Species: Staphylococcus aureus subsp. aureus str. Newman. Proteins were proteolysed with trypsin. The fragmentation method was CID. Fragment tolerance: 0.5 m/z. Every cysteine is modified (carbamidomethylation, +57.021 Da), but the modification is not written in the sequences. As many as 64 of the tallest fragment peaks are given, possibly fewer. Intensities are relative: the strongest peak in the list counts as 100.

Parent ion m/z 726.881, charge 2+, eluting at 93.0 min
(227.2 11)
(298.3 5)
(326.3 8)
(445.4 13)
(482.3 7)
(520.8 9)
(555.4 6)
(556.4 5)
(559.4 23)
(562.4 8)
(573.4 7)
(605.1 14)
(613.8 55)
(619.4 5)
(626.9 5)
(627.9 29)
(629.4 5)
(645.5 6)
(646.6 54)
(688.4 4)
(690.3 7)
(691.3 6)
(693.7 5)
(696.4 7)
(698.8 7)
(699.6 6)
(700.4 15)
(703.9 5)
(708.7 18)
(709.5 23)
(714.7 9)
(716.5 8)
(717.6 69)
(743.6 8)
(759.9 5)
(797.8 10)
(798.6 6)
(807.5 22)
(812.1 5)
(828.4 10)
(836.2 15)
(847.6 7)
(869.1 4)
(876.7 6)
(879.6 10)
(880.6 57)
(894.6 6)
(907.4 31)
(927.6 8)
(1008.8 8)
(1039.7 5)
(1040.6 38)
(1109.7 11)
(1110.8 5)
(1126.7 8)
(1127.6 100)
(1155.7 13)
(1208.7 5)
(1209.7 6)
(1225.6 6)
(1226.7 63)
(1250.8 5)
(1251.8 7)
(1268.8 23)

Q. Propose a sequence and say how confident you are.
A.
#1 LIVSCYASNFIR(+10) (confidence 99%)

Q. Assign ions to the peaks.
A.
m/z 445.4: y3
m/z 559.4: y4
m/z 646.6: y5
m/z 717.6: y6
m/z 880.6: y7
m/z 1040.6: y8
m/z 520.8: y8 2+
m/z 1127.6: y9
m/z 1226.7: y10
m/z 613.8: y10 2+
m/z 227.2: b2
m/z 326.3: b3
m/z 573.4: b5
m/z 807.5: b7
m/z 894.6: b8
m/z 1155.7: b10
m/z 1268.8: b11
m/z 629.4: y5-NH3
m/z 700.4: y6-NH3
m/z 1109.7: y9-H2O
m/z 1208.7: y10-H2O
m/z 1209.7: y10-NH3
m/z 605.1: y10-H2O 2+
m/z 555.4: b5-H2O
m/z 1250.8: b11-H2O
m/z 1251.8: b11-NH3
m/z 1110.8: y9-H2O iso1